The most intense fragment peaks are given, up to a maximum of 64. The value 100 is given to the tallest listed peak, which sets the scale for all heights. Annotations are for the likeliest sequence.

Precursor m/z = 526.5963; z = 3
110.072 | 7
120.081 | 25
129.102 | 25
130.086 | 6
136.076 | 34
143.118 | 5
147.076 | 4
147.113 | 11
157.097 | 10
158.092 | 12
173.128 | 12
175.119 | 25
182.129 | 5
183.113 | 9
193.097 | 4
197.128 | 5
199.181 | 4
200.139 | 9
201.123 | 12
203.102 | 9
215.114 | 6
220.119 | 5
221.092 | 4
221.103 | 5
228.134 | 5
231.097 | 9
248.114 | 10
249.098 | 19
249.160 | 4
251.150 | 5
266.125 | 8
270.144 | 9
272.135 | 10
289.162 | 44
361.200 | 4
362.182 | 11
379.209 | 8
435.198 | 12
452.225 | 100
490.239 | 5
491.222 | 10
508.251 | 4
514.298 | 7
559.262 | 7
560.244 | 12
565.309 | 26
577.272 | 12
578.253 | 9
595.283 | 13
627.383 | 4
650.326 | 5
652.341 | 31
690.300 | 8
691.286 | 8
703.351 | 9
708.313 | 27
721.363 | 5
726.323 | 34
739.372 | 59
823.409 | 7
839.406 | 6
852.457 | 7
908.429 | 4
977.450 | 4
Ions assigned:
y1 175.119
y3 289.162
y4 452.225
y5 565.309
y6 652.341
y7 739.372
y8 852.457
b2 266.125
b3 379.209
b4 508.251
b5 595.283
b6 726.323
b7 839.406
y1-NH3 158.092
y2-NH3 215.114
y3-NH3 272.135
y4-NH3 435.198
y7-H2O 721.363
b2-H2O 248.114
b2-NH3 249.098
b3-H2O 361.200
b3-NH3 362.182
b4-H2O 490.239
b4-NH3 491.222
b5-H2O 577.272
b5-NH3 578.253
b6-H2O 708.313
b8-H2O 908.429
int. IS-CO 173.128
int. IS-H2O 183.113
int. YG-CO 193.097
int. IS 201.123
int. YG 221.092
int. HL 251.150
imm(H) 110.072
imm(Y) 136.076
Shortlist: {"QHLESMISSLYGGR": "confident, 99%"}
Modifications: none; Formula: C67H108N20O22S; Calculated mass: 1576.7668 Da; Precursor mass error: +0.2 ppm; Explained intensity: 73%; Cleavages seen: 11 of 13; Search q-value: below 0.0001; Protein: ATP-dependent zinc metalloprotease FtsH (hflB, B6END6); Residues the ladder does not order: Q1-H2

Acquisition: The analysed material came from Aliivibrio salmonicida LFI1238. Experimental condition: strain: LFI1238; medium: minimal medium with 1% beta-chitin as sole carbon source; time: mid-exponential phase. Digestion: trypsin. Note that the data were acquired on Q Exactive with HCD fragmentation.